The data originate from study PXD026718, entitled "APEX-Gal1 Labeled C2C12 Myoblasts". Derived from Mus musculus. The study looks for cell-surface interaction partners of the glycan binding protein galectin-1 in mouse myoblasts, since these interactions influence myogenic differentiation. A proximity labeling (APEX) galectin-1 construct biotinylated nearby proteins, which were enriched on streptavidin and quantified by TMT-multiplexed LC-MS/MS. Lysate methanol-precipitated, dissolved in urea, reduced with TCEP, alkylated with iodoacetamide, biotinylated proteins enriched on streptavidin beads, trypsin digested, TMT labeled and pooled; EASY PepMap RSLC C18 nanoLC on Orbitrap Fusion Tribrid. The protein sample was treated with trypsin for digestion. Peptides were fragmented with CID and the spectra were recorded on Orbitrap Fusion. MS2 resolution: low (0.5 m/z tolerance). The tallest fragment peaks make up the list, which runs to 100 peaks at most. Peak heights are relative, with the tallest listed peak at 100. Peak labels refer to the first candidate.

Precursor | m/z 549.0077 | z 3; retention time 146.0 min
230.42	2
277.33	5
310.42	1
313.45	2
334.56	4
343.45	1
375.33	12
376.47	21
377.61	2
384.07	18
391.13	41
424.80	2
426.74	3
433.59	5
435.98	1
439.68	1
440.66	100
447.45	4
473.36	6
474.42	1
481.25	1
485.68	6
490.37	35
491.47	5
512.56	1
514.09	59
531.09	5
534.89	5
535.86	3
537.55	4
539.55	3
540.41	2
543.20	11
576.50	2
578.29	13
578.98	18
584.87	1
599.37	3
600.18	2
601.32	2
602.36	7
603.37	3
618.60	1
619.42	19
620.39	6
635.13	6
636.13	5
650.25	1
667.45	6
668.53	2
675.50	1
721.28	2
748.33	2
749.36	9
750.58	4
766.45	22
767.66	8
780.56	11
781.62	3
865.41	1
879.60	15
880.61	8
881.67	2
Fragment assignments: 376.47 [y1 +K(+229.16)]; 490.37 [y2 +N]; 619.42 [y3 +E]; 766.45 [y4 +F]; 384.07 [y4^2]; 539.55 [b3 +(+229.16)-IPV]; 667.45 [b4 +Q]; 780.56 [b5 +L]; 391.13 [b5^2]; 879.60 [b6 +V]; 440.66 [b6^2]; 514.09 [b7^2 +F]; 578.29 [b8^2 +E]; 473.36 [y2-NH3]; 602.36 [y3-NH3]; 749.36 [y4-NH3]; 543.20 [prec-H2O^3]; 377.61 [y1 isotope]; 474.42 [y2-NH3 isotope]; 491.47 [y2 isotope]; 620.39 [y3 isotope]; 668.53 [b4 isotope]; 781.62 [b5 isotope]; 880.61 [b6 isotope]
Peptide matches:
1) (+229.16)-IPVQLVFENK(+229.16): firm
Formula: C72[13C]8H131N15[15N]2O19; Calculated mass: 1644.0016 Da; Precursor error: -0.2 ppm; Cleavages seen: 7 of 9; Protein match: CD109 antigen (Cd109, Q8R422); Protein's organism: Mus musculus; Residues the ladder does not order: I1-V3